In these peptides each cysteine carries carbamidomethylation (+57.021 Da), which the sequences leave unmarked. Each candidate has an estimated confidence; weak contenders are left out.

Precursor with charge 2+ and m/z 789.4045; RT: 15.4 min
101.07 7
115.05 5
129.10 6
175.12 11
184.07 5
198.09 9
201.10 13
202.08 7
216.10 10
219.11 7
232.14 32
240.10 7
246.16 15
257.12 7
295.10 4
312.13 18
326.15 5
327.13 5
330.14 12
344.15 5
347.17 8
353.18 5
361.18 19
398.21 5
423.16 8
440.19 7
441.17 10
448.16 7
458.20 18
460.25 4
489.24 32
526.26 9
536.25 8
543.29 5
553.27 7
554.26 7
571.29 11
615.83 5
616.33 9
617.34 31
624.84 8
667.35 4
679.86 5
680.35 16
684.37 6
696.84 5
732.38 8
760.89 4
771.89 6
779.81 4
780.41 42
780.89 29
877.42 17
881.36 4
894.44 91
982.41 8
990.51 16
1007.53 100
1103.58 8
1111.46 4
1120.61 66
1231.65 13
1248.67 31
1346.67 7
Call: GGSQQLLNYKQEGR (prob. 99%)
Elemental formula: C66H108N22O23
Mass error: -0.8 ppm
Explained intensity: 84%
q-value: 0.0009
From protein: Semenogelin-2 (SEMG2, Q02383)
Protein's organism: Homo sapiens
Neutral mass: 1576.794 Da
Order taken from the database: none
Peak labels: 175.12: y1; 232.14: y2; 361.18: y3; 489.24: y4; 617.34: y5; 780.41: y6; 894.44: y7; 1007.53: y8; 1120.61: y9; 1248.67: y10; 624.84: y10^2; 732.38: y12^2; 760.89: y13^2; 115.05: b2; 202.08: b3; 330.14: b4; 458.20: b5; 571.29: b6; 684.37: b7; 1346.67: b12; 344.15: y3-NH3; 877.42: y7-NH3; 990.51: y8-NH3; 1103.58: y9-NH3; 1231.65: y10-NH3; 615.83: y10-H2O^2; 616.33: y10-NH3^2; 679.86: y11-H2O^2; 680.35: y11-NH3^2; 184.07: b3-H2O; 312.13: b4-H2O; 440.19: b5-H2O; 441.17: b5-NH3; 553.27: b6-H2O; 554.26: b6-NH3; 667.35: b7-NH3; 543.29: a6; 780.89: prec-NH3^2; 198.09: int. SQ-H2O; 216.10: int. SQ; 257.12: int. QQ; 101.07: immonium Q

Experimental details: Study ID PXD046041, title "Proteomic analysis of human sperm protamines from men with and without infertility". Sample: Homo sapiens. Sample details: material: sperm; extract: acid-extracted protamines, gel bands of protamine 1 and 2. The digesting enzyme was trypsin. Run on Orbitrap Fusion Lumos.